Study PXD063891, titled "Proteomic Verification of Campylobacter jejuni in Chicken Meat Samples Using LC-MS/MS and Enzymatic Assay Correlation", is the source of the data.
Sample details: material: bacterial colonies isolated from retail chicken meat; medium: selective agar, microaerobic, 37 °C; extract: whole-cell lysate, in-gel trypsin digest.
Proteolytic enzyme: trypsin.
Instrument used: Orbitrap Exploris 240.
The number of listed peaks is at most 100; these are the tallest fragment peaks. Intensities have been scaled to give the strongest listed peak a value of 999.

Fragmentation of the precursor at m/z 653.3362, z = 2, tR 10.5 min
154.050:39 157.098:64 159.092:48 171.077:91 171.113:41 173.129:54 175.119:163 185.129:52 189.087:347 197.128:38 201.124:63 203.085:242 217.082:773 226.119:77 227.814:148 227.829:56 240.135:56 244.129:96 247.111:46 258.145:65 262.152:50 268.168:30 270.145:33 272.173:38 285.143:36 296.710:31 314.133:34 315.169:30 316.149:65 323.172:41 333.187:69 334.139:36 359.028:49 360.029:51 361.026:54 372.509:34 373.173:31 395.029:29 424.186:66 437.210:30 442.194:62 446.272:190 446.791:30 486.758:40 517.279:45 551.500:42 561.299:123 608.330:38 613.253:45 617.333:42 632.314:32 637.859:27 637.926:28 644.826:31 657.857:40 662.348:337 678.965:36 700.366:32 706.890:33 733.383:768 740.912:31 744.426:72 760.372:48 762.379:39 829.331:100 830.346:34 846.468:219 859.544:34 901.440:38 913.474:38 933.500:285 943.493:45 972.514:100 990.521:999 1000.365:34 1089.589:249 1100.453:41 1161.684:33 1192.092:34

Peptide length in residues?
13 residues in total.

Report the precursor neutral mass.
It is 1304.658 Da, since (m/z − 1.00728) × 2 gives that value.

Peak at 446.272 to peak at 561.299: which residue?
The interval measures 115.027 and matches aspartate (D), residue mass 115.027.

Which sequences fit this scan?
SEVGSLATDLASR (99%)

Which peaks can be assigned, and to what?
internal VG (157.10); internal SL-CO (173.13); y1+ (175.12); internal LA (185.13); a2+ (189.09); internal SL (201.12); b2+ (217.08); internal VGS-H2O (226.12); internal GSL-H2O (240.14); internal VGS (244.13); internal GSL (258.15); y2+ (262.15); b3+ (316.15); y3+ (333.19); b4+ (373.17); b5-H2O+ (442.19); y4+ (446.27); y10-H2O++ (486.76); y5+ (561.30); parent-NH3++ (644.83); y6+ (662.35); y7+ (733.38); y8+ (846.47); y9+ (933.50); y10-H2O+ (972.51); y10+ (990.52); y11+ (1089.59)

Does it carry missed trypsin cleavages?
There are none.

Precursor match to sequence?
The calculated value is m/z 653.3359, and the resulting error is +0.5 ppm.

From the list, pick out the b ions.
b2, b3 and b4.